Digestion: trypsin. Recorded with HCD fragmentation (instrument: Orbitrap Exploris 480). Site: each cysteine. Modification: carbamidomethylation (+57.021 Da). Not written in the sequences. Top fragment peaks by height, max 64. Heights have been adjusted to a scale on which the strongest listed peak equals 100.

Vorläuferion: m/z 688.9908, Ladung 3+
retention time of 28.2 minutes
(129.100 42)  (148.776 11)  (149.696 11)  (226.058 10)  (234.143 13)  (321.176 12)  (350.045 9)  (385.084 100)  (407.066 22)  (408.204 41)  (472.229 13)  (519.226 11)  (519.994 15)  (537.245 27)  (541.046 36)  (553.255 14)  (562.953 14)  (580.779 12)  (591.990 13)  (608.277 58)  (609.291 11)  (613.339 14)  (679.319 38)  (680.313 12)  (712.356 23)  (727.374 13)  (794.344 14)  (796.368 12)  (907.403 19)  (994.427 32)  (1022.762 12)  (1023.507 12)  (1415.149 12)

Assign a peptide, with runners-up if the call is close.
KFSHLNSEQSNNAAESSSK
Certainty: 99%

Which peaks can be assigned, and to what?
234.14 y2; 321.18 y3; 408.20 y4; 537.25 y5; 608.28 y6; 679.32 y7; 907.40 y9; 994.43 y10; 613.34 b5; 727.37 b6; 472.23 b8^2; 129.10 y1-H2O; 519.23 y5-H2O

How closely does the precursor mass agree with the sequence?
That is an error of -0.1 ppm, since the calculated m/z is 688.9909.